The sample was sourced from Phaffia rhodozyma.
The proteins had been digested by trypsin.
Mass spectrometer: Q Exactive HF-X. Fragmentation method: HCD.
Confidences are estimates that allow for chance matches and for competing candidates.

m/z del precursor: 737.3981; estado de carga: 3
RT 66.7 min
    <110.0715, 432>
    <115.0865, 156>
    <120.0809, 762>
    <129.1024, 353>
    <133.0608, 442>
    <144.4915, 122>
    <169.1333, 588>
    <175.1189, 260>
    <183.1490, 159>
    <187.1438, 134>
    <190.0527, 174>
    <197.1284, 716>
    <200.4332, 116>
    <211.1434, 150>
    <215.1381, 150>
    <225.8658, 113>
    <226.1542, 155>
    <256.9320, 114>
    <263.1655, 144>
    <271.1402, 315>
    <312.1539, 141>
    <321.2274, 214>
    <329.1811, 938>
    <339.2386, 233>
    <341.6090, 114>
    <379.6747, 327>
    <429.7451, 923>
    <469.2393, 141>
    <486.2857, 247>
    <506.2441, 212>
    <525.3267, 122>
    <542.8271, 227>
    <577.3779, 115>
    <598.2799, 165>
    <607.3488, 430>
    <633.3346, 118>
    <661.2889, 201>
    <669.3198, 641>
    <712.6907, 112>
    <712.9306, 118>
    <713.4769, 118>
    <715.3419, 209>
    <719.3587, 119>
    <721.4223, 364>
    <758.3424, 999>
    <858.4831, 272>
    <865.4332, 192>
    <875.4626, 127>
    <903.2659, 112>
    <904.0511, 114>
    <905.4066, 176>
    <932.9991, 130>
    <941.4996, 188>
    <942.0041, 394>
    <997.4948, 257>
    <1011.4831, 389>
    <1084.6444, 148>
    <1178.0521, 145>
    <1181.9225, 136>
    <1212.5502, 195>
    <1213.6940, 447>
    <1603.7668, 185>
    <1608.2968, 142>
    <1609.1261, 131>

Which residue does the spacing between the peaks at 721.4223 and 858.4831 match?
The spacing of 137.0608 matches histidine (H), whose residue mass is 137.0589.

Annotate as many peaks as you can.
133.0608: y1 +N | 329.1811: y3 +PV | 997.4948: y8 | 226.1542: b2 +KP | 339.2386: b3 +L | 721.4223: b7 | 858.4831: b8 +H | 429.7451: b8²⁺ | 486.2857: b9²⁺ +I | 1084.6444: b10 +L | 542.8271: b10²⁺ | 1213.6940: b11 +E | 607.3488: b11²⁺ | 941.4996: b16²⁺ | 312.1539: y3-NH3 | 321.2274: b3-H2O | 932.9991: b16-NH3²⁺ | 469.2393: int. EPK[GG] | 598.2799: int. EPK[GG]E | 633.3346: int. PDAVHI | 669.3198: int. PK[GG]EEA | 110.0715: immonium H | 942.0041: b16²⁺ M+1

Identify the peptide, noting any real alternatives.
KPLPDAVHILEPK[GG]EEAPVN (confident, 99%)

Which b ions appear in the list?
b2, b3, b7, b8, b9, b10, b11 and b16.

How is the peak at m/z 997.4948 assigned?
m/z 997.4948 represents y8, namely the last 8 residues (PKEEAPVN), charge 1+.

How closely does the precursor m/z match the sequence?
Using the theoretical m/z of 737.3987, one obtains an error of -0.8 ppm.

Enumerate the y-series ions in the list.
y1, y3 and y8.